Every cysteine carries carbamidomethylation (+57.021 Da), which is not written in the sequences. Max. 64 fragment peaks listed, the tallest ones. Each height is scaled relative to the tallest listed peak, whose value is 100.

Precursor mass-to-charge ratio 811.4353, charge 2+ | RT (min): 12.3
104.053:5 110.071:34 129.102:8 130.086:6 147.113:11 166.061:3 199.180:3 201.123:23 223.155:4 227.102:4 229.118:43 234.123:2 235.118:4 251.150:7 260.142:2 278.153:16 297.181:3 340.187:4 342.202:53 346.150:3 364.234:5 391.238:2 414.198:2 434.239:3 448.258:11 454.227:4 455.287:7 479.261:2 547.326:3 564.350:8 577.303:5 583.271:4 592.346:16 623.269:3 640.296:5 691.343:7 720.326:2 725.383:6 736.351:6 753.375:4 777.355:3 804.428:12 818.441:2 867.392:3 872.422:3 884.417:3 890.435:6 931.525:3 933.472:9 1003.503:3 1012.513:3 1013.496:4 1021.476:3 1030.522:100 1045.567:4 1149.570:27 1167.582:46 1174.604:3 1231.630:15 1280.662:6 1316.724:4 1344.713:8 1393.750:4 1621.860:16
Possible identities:
#1 DILIHPELNEGLMK - 99%
Precursor error: +0.9 ppm | Share of listed intensity explained: 89% | Cleavages seen: 12 of 13 | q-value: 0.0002 | Order not shown by the fragments: D1-I2
Peak annotations:
| m/z | ion |
|---|---|
| 1030.522 | y9 |
| 342.202 | b3 |
| 1167.582 | y10 |
| 229.118 | b2 |
| 110.071 | H immonium |
| 1149.570 | y10-H2O |
| 201.123 | a2 |
| 592.346 | b5 |
| 278.153 | y2 |
| 1621.860 | p |
| 1231.630 | b11 |
| 804.428 | y7 |
| 448.258 | y4 |
| 147.113 | y1 |
| 933.472 | y8 |
| 129.102 | y1-H2O |
| 1344.713 | b12 |
| 564.350 | a5 |
| 455.287 | b4 |
| 691.343 | y6 |
| 251.150 | int. IH |
| 130.086 | y1-NH3 |
| 1280.662 | y11 |
| 577.303 | y5 |
| 104.053 | M immonium |
| 364.234 | int. LIH |
| 640.296 | int. PELNEG |
| 1045.567 | b9 |
| 583.271 | int. PELNE |
| 235.118 | int. HP |
| 1013.496 | y9-NH3 |
| 1316.724 | a12 |
| 223.155 | int. IH-CO |
| 227.102 | int. PE |
| 454.227 | int. PELN |
| 1393.750 | y12 |
| 340.187 | int. PEL |
| 931.525 | b8 |
| 1012.513 | y9-H2O |
| 1174.604 | b10 |
| 414.198 | int. LNEG |
| 391.238 | y3 |
| 260.142 | y2-H2O |
| 818.441 | b7 |

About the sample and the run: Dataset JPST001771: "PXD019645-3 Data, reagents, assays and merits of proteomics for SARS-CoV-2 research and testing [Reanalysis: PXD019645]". Conditions of this sample: material: cells. Digestion was done with trypsin. Mass spectrometer used: Orbitrap Fusion Lumos.